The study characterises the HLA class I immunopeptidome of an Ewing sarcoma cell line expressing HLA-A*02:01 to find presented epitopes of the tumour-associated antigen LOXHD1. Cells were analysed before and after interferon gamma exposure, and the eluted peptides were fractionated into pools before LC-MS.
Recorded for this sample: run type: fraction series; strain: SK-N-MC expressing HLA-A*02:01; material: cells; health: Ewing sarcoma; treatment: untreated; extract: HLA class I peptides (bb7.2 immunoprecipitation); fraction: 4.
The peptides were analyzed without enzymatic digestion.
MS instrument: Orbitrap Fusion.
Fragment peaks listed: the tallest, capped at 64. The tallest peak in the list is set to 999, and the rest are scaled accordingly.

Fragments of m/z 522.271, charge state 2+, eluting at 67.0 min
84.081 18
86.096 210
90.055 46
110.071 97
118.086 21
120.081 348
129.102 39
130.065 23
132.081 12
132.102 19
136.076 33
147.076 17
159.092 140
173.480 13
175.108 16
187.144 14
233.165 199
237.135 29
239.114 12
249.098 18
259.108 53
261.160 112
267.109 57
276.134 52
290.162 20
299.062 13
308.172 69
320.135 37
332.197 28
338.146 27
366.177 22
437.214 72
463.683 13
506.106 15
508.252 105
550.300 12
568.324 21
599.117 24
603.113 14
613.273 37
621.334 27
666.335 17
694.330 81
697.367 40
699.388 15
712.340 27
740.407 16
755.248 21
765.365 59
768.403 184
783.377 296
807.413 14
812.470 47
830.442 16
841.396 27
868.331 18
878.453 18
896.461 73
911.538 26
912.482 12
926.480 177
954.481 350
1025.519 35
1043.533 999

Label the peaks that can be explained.
mz,ion
86.096,imm. L/I
90.055,y_1+
110.071,imm. H
120.081,imm. F
159.092,imm. W
233.165,a_2+
237.135,int. VH
239.114,int. HE-CO
249.098,int. HE-H2O
261.160,b_2+
267.109,int. HE
276.134,y_2+
308.172,int. AVH
320.135,int. HEA-H2O
332.197,b_3+
338.146,int. HEA
366.177,int. VHE
437.214,int. AVHE
568.324,b_5+
613.273,y_5+
694.330,y_6-H2O+
697.367,b_6+
712.340,y_6+
740.407,a_7+
765.365,y_7-H2O+
768.403,b_7+
783.377,y_7+
878.453,y_8-H2O+
896.461,y_8+
954.481,b_8+
1043.533,precursor+

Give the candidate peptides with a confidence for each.
FLAVHEAWA
Reliability: almost certain, 99%

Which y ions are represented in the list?
y1, y2, y5, y6, y7 and y8.